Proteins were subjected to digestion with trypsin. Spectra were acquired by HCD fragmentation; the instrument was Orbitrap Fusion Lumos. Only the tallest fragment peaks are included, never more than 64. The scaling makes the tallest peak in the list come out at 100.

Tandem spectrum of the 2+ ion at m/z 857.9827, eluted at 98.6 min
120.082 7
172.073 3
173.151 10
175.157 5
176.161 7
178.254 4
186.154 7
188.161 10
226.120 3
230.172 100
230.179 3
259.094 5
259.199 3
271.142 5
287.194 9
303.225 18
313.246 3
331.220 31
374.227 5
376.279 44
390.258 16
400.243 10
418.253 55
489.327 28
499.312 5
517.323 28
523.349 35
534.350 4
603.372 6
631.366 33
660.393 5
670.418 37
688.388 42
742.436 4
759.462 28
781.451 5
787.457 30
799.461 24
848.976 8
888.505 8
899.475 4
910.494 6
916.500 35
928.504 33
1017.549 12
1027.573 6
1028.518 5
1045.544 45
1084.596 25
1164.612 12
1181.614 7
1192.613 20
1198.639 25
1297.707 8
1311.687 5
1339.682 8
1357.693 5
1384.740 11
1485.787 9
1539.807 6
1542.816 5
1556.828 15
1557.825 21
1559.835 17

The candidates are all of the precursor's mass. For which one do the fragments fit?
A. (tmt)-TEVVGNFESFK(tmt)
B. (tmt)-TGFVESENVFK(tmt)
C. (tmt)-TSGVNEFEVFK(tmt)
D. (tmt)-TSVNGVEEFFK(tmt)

Which one? D, (tmt)-TSVNGVEEFFK(tmt). Count of matched b and y ions: 6 for A, 6 for B, 10 for C and 20 for D.

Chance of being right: 0.99
Ions assigned:
m/z 120.082: imm(F)
m/z 172.073: int NG
m/z 230.172: tag ion
m/z 259.094: int EE
m/z 271.142: int VNG
m/z 303.225: a1
m/z 331.220: b1
m/z 376.279: y1
m/z 390.258: a2
m/z 400.243: b2-H2O
m/z 418.253: b2
m/z 489.327: a3
m/z 499.312: b3-H2O
m/z 517.323: b3
m/z 523.349: y2
m/z 603.372: a4
m/z 631.366: b4
m/z 660.393: a5
m/z 670.418: y3
m/z 688.388: b5
m/z 759.462: a6
m/z 781.451: y4-H2O
m/z 787.457: b6
m/z 799.461: y4
m/z 848.976: p-H2O^2+
m/z 888.505: a7
m/z 899.475: b7-NH3
m/z 910.494: y5-H2O
m/z 916.500: b7
m/z 928.504: y5
m/z 1017.549: a8
m/z 1027.573: y6
m/z 1028.518: b8-NH3
m/z 1045.544: b8
m/z 1084.596: y7
m/z 1164.612: a9
m/z 1181.614: y8-NH3
m/z 1192.613: b9
m/z 1198.639: y8
m/z 1297.707: y9
m/z 1311.687: a10
m/z 1339.682: b10
m/z 1384.740: y10